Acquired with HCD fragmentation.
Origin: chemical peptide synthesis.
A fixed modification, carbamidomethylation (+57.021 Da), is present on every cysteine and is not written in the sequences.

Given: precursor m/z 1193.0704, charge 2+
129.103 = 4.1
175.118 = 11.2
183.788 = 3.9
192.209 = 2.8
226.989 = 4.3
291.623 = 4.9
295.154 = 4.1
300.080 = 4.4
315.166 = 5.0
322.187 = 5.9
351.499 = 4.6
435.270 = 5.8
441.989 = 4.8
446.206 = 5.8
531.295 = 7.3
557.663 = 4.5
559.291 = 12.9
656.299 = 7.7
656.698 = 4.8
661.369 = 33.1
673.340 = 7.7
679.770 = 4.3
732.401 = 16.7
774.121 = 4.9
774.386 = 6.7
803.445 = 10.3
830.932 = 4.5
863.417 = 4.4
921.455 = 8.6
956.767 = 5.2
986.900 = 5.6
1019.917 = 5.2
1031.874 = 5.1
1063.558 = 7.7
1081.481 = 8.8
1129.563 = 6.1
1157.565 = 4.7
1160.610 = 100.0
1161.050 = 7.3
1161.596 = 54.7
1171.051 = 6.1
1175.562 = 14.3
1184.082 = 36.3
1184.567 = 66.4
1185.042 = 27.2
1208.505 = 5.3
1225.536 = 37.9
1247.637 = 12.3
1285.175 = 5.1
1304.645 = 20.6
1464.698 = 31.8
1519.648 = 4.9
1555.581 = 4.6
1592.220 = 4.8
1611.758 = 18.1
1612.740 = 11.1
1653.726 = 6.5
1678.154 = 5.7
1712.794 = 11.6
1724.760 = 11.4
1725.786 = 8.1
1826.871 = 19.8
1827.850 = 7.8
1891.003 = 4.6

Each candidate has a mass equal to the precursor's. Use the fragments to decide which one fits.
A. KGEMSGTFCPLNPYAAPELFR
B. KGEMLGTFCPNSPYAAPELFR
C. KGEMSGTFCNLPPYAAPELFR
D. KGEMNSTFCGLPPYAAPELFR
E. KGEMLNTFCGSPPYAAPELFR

E, which is KGEMLNTFCGSPPYAAPELFR. b and y ions with a match: 12 for A, 13 for B, 14 for C, 13 for D and 24 for E.

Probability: 0.99
Annotation: {"1160.61": "y10", "1184.57": "prec-NH3 2+", "1225.54": "b11", "1184.08": "prec-H2O 2+", "661.37": "y5", "1464.70": "y13", "1304.65": "y12", "1826.87": "y16", "1611.76": "y14", "732.40": "y6", "559.29": "b5", "1247.64": "y11", "1712.79": "y15", "1724.76": "b16", "175.12": "y1", "803.45": "y7", "1081.48": "b9", "921.46": "b8", "673.34": "b6", "1063.56": "y9", "656.30": "b6-NH3", "531.30": "a5", "774.39": "b7", "1653.73": "b15", "322.19": "y2", "435.27": "y3", "446.21": "b4", "1208.51": "b11-NH3", "315.17": "b3"}